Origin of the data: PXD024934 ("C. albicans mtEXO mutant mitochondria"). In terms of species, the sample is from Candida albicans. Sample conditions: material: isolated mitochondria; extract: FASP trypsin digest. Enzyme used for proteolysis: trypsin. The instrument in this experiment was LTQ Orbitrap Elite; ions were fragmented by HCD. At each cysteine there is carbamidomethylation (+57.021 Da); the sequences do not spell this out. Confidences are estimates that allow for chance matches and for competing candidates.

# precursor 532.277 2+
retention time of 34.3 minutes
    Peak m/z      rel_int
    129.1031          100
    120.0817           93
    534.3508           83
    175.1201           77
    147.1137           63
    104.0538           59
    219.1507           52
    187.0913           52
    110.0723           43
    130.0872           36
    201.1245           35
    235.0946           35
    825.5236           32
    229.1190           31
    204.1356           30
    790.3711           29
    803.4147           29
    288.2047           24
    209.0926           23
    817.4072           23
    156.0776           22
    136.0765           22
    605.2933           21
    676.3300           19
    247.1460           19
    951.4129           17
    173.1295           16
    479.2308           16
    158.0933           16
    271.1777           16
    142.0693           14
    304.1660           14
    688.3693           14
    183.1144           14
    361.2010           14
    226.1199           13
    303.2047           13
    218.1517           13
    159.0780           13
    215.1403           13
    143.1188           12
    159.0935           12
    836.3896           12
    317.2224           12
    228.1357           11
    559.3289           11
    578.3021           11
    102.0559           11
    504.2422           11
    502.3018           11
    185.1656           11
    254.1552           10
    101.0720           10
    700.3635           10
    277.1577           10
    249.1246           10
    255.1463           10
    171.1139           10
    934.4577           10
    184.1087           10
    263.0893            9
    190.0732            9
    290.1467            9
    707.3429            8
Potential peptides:
1. VFEEGNAVAK (0.99)
Modifications: none | Calculated mass: 1062.5346 Da | Intensity explained: 33% | Backbone bonds with an ion: 7 of 9 | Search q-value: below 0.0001 | From protein: Mitochondrial intermembrane space import and assembly protein 40 (MIA40, O94030) | Position in protein: 72-81 | Protein's organism: Candida albicans | Neutral mass: 1062.539 Da | Order not shown by the fragments: V1-F2, N6-A7
Peaks accounted for:
  102.0559 imm. E
  120.0817 imm. F
  129.1031 y1-H2O
  130.0872 y1-NH3
  147.1137 y1
  201.1245 y2-NH3
  218.1517 y2
  219.1507 a2
  247.1460 b2
  317.2224 y3
  502.3018 y5
  559.3289 y6
  688.3693 y7
  817.4072 y8
Probable second peptide in the scan: IDEEVSNMK [z=2] - b2 229.1190, y4 479.2308, y5 578.3021, y6 707.3429, y7 836.3896, y8 951.4129